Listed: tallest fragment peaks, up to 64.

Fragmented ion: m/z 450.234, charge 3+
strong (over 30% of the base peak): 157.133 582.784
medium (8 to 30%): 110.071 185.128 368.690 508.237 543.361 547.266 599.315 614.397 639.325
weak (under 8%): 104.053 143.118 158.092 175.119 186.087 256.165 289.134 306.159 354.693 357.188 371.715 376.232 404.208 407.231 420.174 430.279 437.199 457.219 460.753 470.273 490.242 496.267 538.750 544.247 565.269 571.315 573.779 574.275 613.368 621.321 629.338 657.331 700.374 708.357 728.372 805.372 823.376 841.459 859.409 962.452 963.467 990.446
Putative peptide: ALANRDSLAMMR [high, 99%]
PTMs: none
Monoisotopic mass: 1347.6751 Da
Share of listed intensity explained: 73%
Source protein: Uncharacterized protein (Amuc_1731, B2UMJ3)
Location: 425-436
Protein's organism: Akkermansia muciniphila
Measured neutral mass: 1347.680 Da
Assigned peaks:
175.119	y1
306.159	y2
437.199	y3
508.237	y4
621.321	y5
708.357	y6
823.376	y7
490.242	y8(2+)
547.266	y9(2+)
582.784	y10(2+)
639.325	y11(2+)
185.128	b2
256.165	b3
728.372	b7
841.459	b8
158.092	y1-17
289.134	y2-17
420.174	y3-17
805.372	y7-18
962.452	y8-17
538.750	y9-17(2+)
573.779	y10-18(2+)
574.275	y10-17(2+)
157.133	a2
700.374	a7
186.087	internal AN
457.219	internal ANRD
104.053	M immonium
Probably mixed in: RAELEHALALAR (3+), giving b3 357.188, y4 430.279, b4 470.273, y5 543.361, b5 599.315, y6 614.397

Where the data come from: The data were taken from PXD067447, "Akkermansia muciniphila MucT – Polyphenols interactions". The sample material stems from Akkermansia muciniphila ATCC BAA-835. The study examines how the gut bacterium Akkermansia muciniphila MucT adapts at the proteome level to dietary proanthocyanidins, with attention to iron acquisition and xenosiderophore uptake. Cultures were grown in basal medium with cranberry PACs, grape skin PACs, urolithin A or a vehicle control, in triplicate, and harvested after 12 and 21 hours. Sample conditions: strain: MucT (ATCC BAA-835); material: cells; medium: basal medium; treatment: vehicle control; time: 21 h. Cleavage enzyme: trypsin. MS instrument: Orbitrap Exploris 480 | fragmentation: HCD.